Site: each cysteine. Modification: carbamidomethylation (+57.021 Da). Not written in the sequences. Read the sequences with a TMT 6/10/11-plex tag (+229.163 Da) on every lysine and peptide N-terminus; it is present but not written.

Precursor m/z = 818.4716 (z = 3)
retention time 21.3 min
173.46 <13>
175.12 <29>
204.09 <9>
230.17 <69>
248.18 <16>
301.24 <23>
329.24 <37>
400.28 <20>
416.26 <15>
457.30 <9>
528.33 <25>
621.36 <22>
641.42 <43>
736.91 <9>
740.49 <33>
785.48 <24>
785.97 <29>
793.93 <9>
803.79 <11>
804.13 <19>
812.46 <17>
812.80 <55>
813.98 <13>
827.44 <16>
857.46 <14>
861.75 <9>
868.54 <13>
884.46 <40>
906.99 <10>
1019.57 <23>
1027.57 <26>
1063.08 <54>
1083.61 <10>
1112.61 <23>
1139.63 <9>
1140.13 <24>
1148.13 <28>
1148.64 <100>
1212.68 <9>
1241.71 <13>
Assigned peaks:
mz,ion
230.17,whole tag
812.80,precursor-NH3+++
1063.08,y18++
641.42,b5
884.46,y8
329.24,b1
740.49,b6
785.97,b11++ iso1
175.12,y1
1027.57,y17++
528.33,b4
785.48,b11++
1019.57,b16++
301.24,a1
621.36,y9++
400.28,b2
812.46,precursor-H2O+++
827.44,y7
416.26,y3
857.46,y13++
1241.71,y9
868.54,b7
813.98,b12++
1083.61,b17++
906.99,y14++
1212.68,b10
457.30,b3
Hits: {"VAGALVQNTEKGPNAEQLR": 0.99}
Elemental formula: C100[13C]8H183N29[15N]2O33
Monoisotopic mass: 2452.3804 Da
Error: +5.1 ppm
Intensity explained: 71%
Bonds covered: 13 of 18
Protein: Serine/threonine-protein phosphatase 6 regulatory subunit 1 (PPP6R1, Q9UPN7)
Protein's organism: Homo sapiens

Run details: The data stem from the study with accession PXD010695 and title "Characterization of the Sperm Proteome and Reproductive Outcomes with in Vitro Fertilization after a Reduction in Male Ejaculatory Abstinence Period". Taxonomy: Homo sapiens. Experimental condition: material: sperm from semen; clinical group: normal. Proteolytic enzyme: trypsin. The instrument in this experiment was Orbitrap Fusion; ions were fragmented by HCD.